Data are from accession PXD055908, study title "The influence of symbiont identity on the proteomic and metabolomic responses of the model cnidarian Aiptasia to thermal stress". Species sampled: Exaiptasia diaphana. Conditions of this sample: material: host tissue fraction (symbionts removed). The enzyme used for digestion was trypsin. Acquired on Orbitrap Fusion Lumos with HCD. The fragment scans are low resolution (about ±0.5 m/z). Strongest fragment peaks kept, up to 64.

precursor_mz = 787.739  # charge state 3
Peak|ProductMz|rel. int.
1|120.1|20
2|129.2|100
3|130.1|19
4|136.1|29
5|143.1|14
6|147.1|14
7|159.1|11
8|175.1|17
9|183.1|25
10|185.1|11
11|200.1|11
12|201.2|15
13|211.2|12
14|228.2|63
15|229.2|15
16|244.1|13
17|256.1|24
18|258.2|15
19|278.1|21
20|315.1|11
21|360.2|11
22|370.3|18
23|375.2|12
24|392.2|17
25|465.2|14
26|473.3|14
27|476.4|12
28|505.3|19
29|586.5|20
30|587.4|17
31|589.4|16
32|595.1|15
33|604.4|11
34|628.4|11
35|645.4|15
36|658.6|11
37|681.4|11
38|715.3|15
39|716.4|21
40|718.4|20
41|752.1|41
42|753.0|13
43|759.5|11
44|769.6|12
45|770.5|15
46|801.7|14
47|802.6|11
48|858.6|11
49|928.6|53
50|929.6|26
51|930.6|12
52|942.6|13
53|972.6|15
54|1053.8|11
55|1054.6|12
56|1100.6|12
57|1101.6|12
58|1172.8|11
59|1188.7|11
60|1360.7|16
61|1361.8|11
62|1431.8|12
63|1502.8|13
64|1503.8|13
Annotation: a1 (129.2), immonium Y (136.1), y1 (175.1), a2 or y2-H2O (228.2), b2 (256.1), y3 (360.2), b3 (370.3), y4 (473.3), a4 (505.3), y5 (586.5), y10^2 (595.1), y13^2 (716.4), y14^2 (752.1), y15^2 (801.7), y8 (972.6), y19^2 (1053.8), y10 (1188.7), y12 (1360.7), y12 iso1 (1361.8), y13 (1431.8), y14 (1502.8), y14 iso1 (1503.8)
Sequences that fit:
1. (cam)-VVNYNLVAAGDTDEEKLLNAR [65%]
Observed mass: 2360.195 Da